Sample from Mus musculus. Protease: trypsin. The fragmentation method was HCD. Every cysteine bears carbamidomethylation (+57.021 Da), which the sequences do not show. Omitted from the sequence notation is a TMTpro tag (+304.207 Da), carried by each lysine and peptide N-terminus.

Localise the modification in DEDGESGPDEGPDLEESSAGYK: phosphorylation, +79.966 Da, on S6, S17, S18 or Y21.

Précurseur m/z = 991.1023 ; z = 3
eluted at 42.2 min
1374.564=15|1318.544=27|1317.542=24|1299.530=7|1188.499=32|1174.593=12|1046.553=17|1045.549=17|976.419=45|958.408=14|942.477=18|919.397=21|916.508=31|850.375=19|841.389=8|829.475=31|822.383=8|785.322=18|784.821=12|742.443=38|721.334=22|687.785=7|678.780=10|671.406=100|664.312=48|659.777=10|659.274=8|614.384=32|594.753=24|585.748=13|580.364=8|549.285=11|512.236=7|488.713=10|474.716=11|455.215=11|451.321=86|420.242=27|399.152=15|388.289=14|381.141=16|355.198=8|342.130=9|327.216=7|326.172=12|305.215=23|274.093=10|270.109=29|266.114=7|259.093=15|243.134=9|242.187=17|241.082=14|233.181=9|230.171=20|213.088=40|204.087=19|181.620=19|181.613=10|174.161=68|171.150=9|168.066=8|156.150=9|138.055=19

Putting the modification on S6 matches y6 at 916.508, y7 at 1045.549 and y8 at 1174.593; putting it on S17 does not. Agreement with y5 at 829.475, y6 at 916.508 and y7 at 1045.549 is found for S6 but not for S18. Localization to S6 is in line with y2 at 614.384, y3 at 671.406 and y4 at 742.443; localization to Y21 is not. Answer: S6 (DEDGES(ph)GPDEGPDLEESSAGYK).

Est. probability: 0.99
Peak identities: PD internal (213.088), EE-H2O internal (241.082), LE internal (243.134), EE internal (259.093), GPD internal (270.109), intact tag (305.215), PDL internal (326.172), PDE internal (342.130), GPDE internal (399.152), b1 (420.242), y1 (451.321), PDLE internal (455.215), b2 (549.285), y2 (614.384), b3 (664.312), y3 (671.406), b4 (721.334), y4 (742.443), a5 (822.383), y5 (829.475), b5 (850.375), y6 (916.508), b6-H3PO4 (919.397), b7-H3PO4 (976.419), y7 (1045.549), y7 M+1 (1046.553), y8 (1174.593), b9-H3PO4 (1188.499), b10-H3PO4 (1317.542), b10-H3PO4 M+1 (1318.544), b11-H3PO4 (1374.564)